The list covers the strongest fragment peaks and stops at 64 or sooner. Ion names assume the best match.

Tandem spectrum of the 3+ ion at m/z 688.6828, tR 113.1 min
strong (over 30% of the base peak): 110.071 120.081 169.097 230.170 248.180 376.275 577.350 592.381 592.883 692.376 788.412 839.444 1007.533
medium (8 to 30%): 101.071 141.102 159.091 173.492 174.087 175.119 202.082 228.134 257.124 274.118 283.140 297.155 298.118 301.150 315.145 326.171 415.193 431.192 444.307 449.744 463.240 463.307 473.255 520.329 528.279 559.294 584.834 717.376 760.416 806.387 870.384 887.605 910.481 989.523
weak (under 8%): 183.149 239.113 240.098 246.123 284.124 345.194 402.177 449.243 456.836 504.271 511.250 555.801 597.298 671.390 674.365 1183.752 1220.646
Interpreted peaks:
ion	m/z
y_1 +K[+229.1629]	376.275
y_2 +S	463.307
y_3 +G	520.329
y_4 +G	577.350
y_5 +D	692.376
y_6 +F	839.444
y_7 +A	910.481
y_8 +P	1007.533
y_8++	504.271
b_2 +NS	202.082
b_3 +V	301.150
b_4 +N	415.193
b_5 +L	528.279
y_5-H2O	674.365
y_8-H2O	989.523
y_9-H2O++	559.294
b_3-H2O	283.140
b_3-NH3	284.124
b_5-NH3	511.250
b_6-H2O	597.298
a_2	174.087
int. PA-CO	141.102
int. PA	169.097
int. NL	228.134
int. SW-CO	246.123
int. QQ	257.124
int. SW	274.118
int. QPA	297.155
int. WQ	315.145
int. SWQ	402.177
int. PAFD	431.192
Q immonium	101.071
F immonium	120.081
W immonium	159.091
intact tag	230.170
Plausible peptides:
- NSVNLSWQQPAFDGGSK[+229.1629] [secure]
PTMs: a TMT 6/10/11-plex tag on K17 | Formula: C88[13C]4H139N24[15N]O29 | Explained intensity: 59% | Cleavages seen: 12 of 16 | Precursor neutral mass: 2063.027 Da | Residues the ladder does not order: N1-S2, S6-Q9

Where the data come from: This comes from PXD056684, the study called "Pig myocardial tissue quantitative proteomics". The origin of the sample is Sus scrofa domesticus. Sample details: strain: Large White; material: myocardial tissue. The digesting enzyme was trypsin. Fragmentation was carried out by HCD, with Orbitrap Fusion as the instrument.